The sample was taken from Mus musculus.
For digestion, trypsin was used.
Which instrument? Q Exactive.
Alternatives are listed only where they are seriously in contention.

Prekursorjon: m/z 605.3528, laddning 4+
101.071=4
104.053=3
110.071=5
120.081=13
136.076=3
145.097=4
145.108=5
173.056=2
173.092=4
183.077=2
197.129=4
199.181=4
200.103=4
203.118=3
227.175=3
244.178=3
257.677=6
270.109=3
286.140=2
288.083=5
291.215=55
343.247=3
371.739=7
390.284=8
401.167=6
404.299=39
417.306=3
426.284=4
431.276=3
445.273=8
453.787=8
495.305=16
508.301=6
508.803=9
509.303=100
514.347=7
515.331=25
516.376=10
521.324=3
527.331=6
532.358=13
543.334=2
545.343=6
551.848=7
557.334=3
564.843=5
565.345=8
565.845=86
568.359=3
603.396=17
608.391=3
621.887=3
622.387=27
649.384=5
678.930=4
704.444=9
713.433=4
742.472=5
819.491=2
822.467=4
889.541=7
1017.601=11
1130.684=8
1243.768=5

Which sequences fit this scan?
* (+144.10)-K(+144.10)VPEFQLLIGDDATAQLK(+144.10) [confident, 99%]

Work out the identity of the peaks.
291.215 y1 | 404.299 y2 | 532.358 y3 | 603.396 y4 | 704.444 y5 | 417.306 b1 | 516.376 b2 | 742.472 b4 | 371.739 b4(2+) | 889.541 b5 | 445.273 b5(2+) | 1017.601 b6 | 509.303 b6(2+) | 1130.684 b7 | 565.845 b7(2+) | 1243.768 b8 | 622.387 b8(2+) | 678.930 b9(2+) | 822.467 b12(2+) | 514.347 y3-H2O | 515.331 y3-NH3 | 557.334 b7-NH3(2+) | 145.097 internal AT-CO | 173.056 internal GD | 173.092 internal AT | 197.129 internal VP | 199.181 internal LL-CO | 200.103 internal AQ | 227.175 internal LL | 286.140 internal IGD | 288.083 internal GDD | 401.167 internal IGDD | 101.071 imm(Q) | 120.081 imm(F) | 145.108 cleaved tag